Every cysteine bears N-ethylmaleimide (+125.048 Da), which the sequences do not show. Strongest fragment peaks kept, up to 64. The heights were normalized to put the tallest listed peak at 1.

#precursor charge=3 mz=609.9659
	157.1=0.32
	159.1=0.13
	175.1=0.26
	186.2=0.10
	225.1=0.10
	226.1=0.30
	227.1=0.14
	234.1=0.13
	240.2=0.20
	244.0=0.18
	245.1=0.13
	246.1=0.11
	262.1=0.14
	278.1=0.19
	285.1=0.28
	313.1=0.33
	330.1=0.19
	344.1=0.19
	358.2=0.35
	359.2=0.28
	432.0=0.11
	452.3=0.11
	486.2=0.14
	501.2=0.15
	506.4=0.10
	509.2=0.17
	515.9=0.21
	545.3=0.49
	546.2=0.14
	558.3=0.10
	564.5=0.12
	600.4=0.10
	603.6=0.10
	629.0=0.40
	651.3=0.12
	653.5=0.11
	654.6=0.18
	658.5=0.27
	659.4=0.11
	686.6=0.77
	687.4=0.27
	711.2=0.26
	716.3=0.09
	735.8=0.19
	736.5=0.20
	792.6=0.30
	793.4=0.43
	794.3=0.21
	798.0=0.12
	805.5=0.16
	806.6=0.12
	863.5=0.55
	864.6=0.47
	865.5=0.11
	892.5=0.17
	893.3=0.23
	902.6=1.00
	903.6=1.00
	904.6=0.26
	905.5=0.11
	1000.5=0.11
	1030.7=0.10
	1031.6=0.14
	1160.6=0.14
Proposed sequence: CEVN[+0.9840]GAGAHPLFAFLR
P(correct): 90%
Precursor mass error: -0.8 ppm
Intensity explained: 24%
Backbone bonds with an ion: 8 of 15
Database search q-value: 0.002
Source protein: Glutathione peroxidase 1 (GPX1, P07203)
Position in protein: 115-130
Ions assigned: y1+ 175.1, y4+ 506.4, y7+ 863.5, y8+ 1000.5, y8++ 501.2, y11++ 600.4, y12++ 629.0, y13++ 686.6, y14++ 735.8, y1-H2O+ 157.1, a2+ 330.1, b2+ or y9+++ 358.2, y5+ or b12-NH3++ 653.5

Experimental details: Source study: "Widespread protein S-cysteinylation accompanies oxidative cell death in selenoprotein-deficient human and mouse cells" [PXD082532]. The study's record names Homo sapiens and Mus musculus. In situ TCA precipitation, lysis with NEM thiol blocking, acetone re-precipitation, in-gel trypsin digestion; C18 nanoLC 130-min gradient, Orbitrap Fusion Lumos with FAIMS (-40/-55/-70 V), DDA with HCD and ion-trap MS2. Sample details: extract: in-gel tryptic digest. Protease for the digest: trypsin. MS/MS on Orbitrap Fusion Lumos, fragmentation by HCD. Expect fragment mass errors of up to 0.5 m/z.